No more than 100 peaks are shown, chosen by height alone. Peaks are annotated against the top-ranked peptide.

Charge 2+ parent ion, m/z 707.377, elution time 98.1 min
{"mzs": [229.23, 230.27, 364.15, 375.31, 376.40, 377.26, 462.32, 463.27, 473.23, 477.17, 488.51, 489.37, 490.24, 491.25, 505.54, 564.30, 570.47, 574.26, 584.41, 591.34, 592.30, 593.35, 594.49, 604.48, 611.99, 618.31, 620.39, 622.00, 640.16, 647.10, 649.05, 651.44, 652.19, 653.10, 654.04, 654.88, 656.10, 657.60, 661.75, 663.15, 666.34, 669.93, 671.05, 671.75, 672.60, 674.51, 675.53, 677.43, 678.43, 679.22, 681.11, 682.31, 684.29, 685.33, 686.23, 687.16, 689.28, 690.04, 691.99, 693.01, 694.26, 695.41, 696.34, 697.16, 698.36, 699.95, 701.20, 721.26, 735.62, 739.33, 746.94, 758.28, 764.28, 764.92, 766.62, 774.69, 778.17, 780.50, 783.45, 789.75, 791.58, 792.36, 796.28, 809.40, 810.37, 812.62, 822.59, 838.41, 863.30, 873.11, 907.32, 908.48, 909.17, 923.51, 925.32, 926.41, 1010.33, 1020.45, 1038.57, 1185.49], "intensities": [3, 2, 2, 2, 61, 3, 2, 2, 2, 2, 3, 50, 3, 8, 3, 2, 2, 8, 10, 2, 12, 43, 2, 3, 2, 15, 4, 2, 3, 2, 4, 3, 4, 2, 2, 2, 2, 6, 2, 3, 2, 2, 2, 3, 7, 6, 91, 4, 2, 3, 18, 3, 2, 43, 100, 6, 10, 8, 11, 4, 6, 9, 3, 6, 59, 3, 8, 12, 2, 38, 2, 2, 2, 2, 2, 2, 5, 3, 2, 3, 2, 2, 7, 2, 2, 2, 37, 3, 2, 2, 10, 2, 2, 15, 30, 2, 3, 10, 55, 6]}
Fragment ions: b(2) 229.23 | y(1) 376.40 | y(1) iso1 377.26 | b(4)-H2O 473.23 | y(2) 489.37 | y(2) iso1 490.24 | b(4) 491.25 | b(5)-H2O 574.26 | y(8)-H2O++ 584.41 | b(5) 592.30 | y(8)++ 593.35 | y(3) 618.31 | y(4) 675.53 | precursor-H2O++ 698.36 | b(6)-H2O 721.26 | b(6) 739.33 | b(7) 796.28 | y(5) 822.59 | b(8)-H2O 907.32 | b(8)-H2O iso1 908.48 | y(6) 923.51 | b(8) 925.32 | b(8) iso1 926.41 | b(9)-H2O 1020.45 | y(7) 1038.57
Best match: VEFDTFGELK[TMT6plex] (prob. 99%)
Share of listed intensity explained: 59%; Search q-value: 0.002; Species: Mus musculus; Neutral mass: 1412.739 Da; Residues the ladder does not order: V1-E2

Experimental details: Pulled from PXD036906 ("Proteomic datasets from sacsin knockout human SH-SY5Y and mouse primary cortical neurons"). Species of origin: Mus musculus. Digestion: trypsin. Fragmentation was done with CID. Fragment tolerance: 0.5 m/z.